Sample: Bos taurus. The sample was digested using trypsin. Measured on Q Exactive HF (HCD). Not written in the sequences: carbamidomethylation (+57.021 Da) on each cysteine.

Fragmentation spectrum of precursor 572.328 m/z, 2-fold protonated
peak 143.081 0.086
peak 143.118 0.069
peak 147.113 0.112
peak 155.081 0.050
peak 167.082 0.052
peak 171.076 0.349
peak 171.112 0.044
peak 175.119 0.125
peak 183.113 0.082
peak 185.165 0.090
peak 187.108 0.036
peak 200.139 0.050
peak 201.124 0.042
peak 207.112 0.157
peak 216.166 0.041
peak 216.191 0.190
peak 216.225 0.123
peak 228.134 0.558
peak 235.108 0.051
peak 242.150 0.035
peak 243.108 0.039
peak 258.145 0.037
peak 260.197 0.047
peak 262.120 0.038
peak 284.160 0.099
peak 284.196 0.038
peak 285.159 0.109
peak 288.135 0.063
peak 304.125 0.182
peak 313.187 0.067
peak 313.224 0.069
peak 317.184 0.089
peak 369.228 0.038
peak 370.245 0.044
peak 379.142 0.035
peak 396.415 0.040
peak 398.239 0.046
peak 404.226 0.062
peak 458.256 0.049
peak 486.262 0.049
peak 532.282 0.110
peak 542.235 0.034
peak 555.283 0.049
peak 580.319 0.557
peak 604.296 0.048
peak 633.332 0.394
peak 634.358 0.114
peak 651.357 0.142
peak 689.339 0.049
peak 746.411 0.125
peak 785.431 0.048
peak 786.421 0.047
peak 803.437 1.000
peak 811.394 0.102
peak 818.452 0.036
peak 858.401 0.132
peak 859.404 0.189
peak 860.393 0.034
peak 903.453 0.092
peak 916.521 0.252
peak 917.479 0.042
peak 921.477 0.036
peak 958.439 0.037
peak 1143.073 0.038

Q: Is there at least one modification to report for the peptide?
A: None to report.

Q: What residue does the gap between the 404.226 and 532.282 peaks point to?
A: The distance between the peaks is 128.056, which fits the residue mass of glutamine (Q), 128.059.

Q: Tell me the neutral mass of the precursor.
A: Result 1142.641 Da; calc: (m/z − 1.00728) × 2.

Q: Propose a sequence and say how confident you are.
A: AGVIGLTQSAAR [99%]

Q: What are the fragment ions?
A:
y1+ 175.119
y4+ 404.226
y5+ 532.282
y6+ 633.332
y7+ 746.411
y8+ 803.437
y9+ 916.521
b3+ 228.134
b5+ 398.239
y8-H2O+ 785.431
a3+ 200.139
a5+ 370.245
internal-IGL 284.196

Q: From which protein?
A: (3R)-3-hydroxyacyl-CoA dehydrogenase (HSD17B8, A0AAF6DLJ3), residues 179 to 190.

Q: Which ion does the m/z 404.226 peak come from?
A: The peak at m/z 404.226 belongs to y4+, i.e. the last 4 residues (SAAR), charge 1+.